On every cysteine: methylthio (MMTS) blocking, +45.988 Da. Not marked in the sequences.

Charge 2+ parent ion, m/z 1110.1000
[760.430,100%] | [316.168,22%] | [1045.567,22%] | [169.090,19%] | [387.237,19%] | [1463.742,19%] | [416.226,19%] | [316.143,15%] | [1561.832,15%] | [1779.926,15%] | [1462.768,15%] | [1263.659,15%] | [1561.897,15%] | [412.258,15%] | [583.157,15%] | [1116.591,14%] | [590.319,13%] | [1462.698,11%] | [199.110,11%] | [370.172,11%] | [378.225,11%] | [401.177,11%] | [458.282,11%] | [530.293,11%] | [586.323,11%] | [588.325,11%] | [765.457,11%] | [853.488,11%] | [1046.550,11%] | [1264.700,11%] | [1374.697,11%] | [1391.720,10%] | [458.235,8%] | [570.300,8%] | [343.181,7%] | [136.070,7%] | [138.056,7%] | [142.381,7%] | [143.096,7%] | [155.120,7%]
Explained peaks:
590.319 y6
760.430 y8 +GL
1045.567 y11 +GLN(+0.98)
1116.591 y12 +A
1263.659 y13 +F
1391.720 y14 +Q
1462.768 y15 +A
1561.832 y16 +V
1779.926 y18 +AF
316.168 y3-NH3
1374.697 y14-NH3
199.110 int TP
What it could be:
* AAVTPAFVAQFAGLN(+0.98)GLGLSSAR (90%)
Modified residues: deamidation on N15 | Elemental formula: C100H159N27O30 | Precursor mass error: +4.9 ppm | Intensity explained: 45% | Bonds covered: 9 of 22 | Protein match: Germin-like protein (COLO4_30755, A0A1R3H6Z9) | Location: 67-89 | Measured neutral mass: 2218.185 Da | Order taken from the database: A1-P5, A6-F7, G13-N15, G16-L17, G18-R23

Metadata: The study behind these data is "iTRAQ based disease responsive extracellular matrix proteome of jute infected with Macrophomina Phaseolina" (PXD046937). The specimen is from Corchorus olitorius. Conditions of this sample: run type: fraction series; material: seedling extracellular matrix; extract: CaCl2-extracted cell wall proteins; itraq mix: uninfected control (114), Macrophomina phaseolina infected 24 h (115), 48 h (116), 96 h (117); fraction: SCX fraction 8. The proteins had been digested by trypsin. Spectra from TripleTOF 6600.